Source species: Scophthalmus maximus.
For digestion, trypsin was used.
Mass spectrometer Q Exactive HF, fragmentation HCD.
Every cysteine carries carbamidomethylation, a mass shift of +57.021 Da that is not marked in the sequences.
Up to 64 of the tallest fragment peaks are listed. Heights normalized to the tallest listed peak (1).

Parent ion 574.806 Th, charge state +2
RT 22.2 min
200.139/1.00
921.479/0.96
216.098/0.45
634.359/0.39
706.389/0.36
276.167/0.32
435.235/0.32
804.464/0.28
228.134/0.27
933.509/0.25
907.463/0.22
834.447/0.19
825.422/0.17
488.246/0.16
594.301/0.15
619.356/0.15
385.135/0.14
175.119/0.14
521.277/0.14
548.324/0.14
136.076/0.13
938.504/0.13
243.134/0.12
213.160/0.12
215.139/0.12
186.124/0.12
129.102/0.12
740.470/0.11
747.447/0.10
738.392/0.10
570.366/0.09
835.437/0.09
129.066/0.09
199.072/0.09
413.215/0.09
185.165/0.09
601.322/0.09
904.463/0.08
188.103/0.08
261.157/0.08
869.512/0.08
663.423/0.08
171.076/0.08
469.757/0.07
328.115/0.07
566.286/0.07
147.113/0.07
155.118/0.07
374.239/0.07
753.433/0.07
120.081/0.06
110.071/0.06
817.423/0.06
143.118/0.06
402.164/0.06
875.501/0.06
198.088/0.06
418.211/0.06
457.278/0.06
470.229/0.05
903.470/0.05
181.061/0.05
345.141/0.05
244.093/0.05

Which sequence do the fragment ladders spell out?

Precursor at m/z 574.806 and 2+, hence neutral mass 1147.597 Da.

y ladder, starting at 19.018 for water plus a proton, read from the C-terminus:
y1 147.113: +128.095 = K
y2 261.157: +114.044 = N
y3 374.239: +113.082 = L/I
y4 521.277: +147.038 = M(+15.99)
y5 634.359: +113.082 = L/I
y6 747.447: +113.088 = L/I
y7 804.464: +57.017 = G
y8 933.509: +129.045 = E
MH+ minus the last y ion: 215.10 = perhaps N + T, or Q + S (order unknown)

b series | from N-terminus | start H+ (1.007):
b2 216.098: +215.091 = perhaps N + T, or Q + S (order unknown)
b3 345.141: +129.043 = E
b4 402.164: +57.023 = G

Putting the steps together: (215.091 Da)EGLLM(ox)LNK. This is not a full sequence. L = Leu or Ile.

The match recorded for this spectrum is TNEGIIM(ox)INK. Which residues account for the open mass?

215.091 = TN (calculated 215.091)
Whole peptide: calculated 1147.591 Da, measured 1147.597.

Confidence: near certain, 99%
Assigned peaks:
y1-H2O	129.102
y1	147.113
a2	188.103
b2-H2O	198.088
b2-NH3	199.072
b2	216.098
y2	261.157
b3-NH3	328.115
b3	345.141
y3	374.239
b4-NH3	385.135
b4	402.164
y4-CH4SO	457.278
y4	521.277
parent-NH3 2+	566.286
y5-CH4SO	570.366
y5	634.359
y7-CH4SO	740.470
y6	747.447
y7	804.464
y8-CH4SO	869.512
y8	933.509